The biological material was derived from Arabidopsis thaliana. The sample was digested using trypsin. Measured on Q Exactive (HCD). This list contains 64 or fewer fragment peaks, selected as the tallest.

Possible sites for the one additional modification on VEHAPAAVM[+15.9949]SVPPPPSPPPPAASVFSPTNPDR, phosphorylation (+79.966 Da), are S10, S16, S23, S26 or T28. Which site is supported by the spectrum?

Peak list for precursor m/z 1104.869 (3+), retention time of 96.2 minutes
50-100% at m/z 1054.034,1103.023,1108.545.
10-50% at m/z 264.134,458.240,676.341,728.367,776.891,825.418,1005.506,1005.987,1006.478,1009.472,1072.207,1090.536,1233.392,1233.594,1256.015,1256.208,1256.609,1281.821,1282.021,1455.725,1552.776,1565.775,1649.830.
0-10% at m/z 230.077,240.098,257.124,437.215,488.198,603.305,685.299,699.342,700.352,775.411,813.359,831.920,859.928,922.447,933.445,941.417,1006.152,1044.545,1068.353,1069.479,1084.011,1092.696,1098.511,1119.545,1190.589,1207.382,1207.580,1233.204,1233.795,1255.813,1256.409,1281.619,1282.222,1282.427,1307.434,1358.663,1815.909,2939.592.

Agreement with b10 at 1009.472, y21²⁺ at 1103.023 and b11 at 1108.545 is found for S16 but not for S10. Compatible with y16²⁺ at 825.418, y15 at 1552.776 and y16 at 1649.830: S16. Not compatible: S23. Take y16²⁺ at 825.418, y15 at 1552.776 and y16 at 1649.830: this evidence fits S16 and not S26. Site assignment: S16 (VEHAPAAVM[+15.9949]SVPPPPS[+79.9663]PPPPAASVFSPTNPDR).

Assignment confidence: 0.99
Identified fragments: 437.215 [b4] | 603.305 [b12²⁺] | 676.341 [b7] | 699.342 [y6] | 700.352 [b14²⁺] | 728.367 [y14²⁺] | 775.411 [b8] | 776.891 [y15²⁺] | 825.418 [y16²⁺] | 831.920 [b17-H3PO4²⁺] | 859.928 [y17-H3PO4²⁺] | 922.447 [b9] | 933.445 [y8] | 1005.506 [y20-H3PO4²⁺] | 1009.472 [b10] | 1044.545 [b11-CH4SO] | 1054.034 [y21-H3PO4²⁺] | 1072.207 [prec-H3PO4³⁺] | 1090.536 [b11-H2O] | 1103.023 [y21²⁺] | 1108.545 [b11] | 1119.545 [y10] | 1190.589 [y11] | 1358.663 [y13] | 1455.725 [y14] | 1552.776 [y15] | 1565.775 [b16-H3PO4] | 1649.830 [y16] | 1815.909 [y18-H3PO4]